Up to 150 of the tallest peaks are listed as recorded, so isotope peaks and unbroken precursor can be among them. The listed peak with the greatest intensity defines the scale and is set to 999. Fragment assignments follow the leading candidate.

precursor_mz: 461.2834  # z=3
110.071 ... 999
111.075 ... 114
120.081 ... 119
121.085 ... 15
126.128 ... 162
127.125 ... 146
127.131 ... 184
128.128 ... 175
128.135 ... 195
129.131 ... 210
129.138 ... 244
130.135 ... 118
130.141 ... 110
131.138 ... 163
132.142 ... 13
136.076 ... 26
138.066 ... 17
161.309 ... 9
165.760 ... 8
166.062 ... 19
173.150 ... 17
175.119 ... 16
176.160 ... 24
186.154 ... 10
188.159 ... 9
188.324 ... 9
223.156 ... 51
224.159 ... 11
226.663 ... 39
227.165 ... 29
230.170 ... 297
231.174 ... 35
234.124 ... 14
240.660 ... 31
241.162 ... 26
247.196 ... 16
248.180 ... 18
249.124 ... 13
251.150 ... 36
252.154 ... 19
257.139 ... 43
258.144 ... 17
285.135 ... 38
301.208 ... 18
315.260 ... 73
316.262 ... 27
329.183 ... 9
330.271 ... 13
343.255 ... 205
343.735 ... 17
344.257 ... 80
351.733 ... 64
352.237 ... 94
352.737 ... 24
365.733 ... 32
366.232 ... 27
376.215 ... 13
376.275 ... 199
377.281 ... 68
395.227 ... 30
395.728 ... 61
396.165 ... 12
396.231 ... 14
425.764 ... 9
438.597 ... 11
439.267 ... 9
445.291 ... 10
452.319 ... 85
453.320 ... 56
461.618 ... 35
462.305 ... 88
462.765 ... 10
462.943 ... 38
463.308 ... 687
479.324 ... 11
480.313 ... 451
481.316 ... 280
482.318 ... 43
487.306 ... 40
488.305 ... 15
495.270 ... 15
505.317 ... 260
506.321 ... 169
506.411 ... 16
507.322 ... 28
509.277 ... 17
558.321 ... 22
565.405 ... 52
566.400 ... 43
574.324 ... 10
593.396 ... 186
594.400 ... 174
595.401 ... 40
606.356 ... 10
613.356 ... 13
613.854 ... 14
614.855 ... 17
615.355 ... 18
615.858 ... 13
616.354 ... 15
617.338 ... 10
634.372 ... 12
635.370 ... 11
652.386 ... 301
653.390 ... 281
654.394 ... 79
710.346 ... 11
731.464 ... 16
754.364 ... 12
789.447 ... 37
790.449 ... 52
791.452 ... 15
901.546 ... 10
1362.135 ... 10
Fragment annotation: y1 +K[+229.1629] 376.275 | y2 +E 505.317 | y3 +F 652.386 | y4 +H 789.447 | y4++ 395.227 | b1 +[+229.1629]-L 343.255 | b2 +H 480.313 | b2++ 240.660 | b3 +L 593.396 | b4++ +H 365.733 | b5++ +F 439.267 | y2-H2O 487.306 | y3-H2O 634.372 | a1 315.260 | a2 452.319 | a3 565.405 | int. HL-CO 223.156 | int. HL 251.150 | int. HF-CO 257.139 | int. HF 285.135 | Imm-H 110.071 | Imm-F 120.081 | whole tag 230.170 | reporter 126.128 | reporter 127.125 | reporter 127.131 | reporter 128.128 | reporter 128.135 | reporter 129.131 | reporter 129.138 | reporter 130.135 | reporter 130.141 | reporter 131.138 | Imm-H 13C 111.075 | Imm-F 13C 121.085 | reporter 13C 132.142 | int. HL-CO 13C 224.159 | whole tag 13C 231.174 | int. HF-CO 13C 258.144 | a1 13C 316.262 | b1 13C 344.257 | b4++ 13C 366.232 | y1 13C 377.281 | b2 13C 481.316 | b2 13C2 482.318 | y2 13C 506.321 | y2 13C2 507.322
First choice: [+229.1629]-LHLHFEK[+229.1629]
Confidence: very strong
Molecular formula: C60[13C]8H106N14[15N]2O14; Theoretical neutral mass: 1380.8284 Da; Precursor mass error: +0.0 ppm; Protein match: Seizure protein 6 homolog (SEZ6, Q53EL9); Organism: Homo sapiens; Observed mass: 1380.828 Da; Residues whose order the peaks leave open: none

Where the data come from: Sample origin: Homo sapiens. Experimental condition: material: vitreous humor. Protease: trypsin. Instrument = Orbitrap Exploris 480; fragmentation = HCD.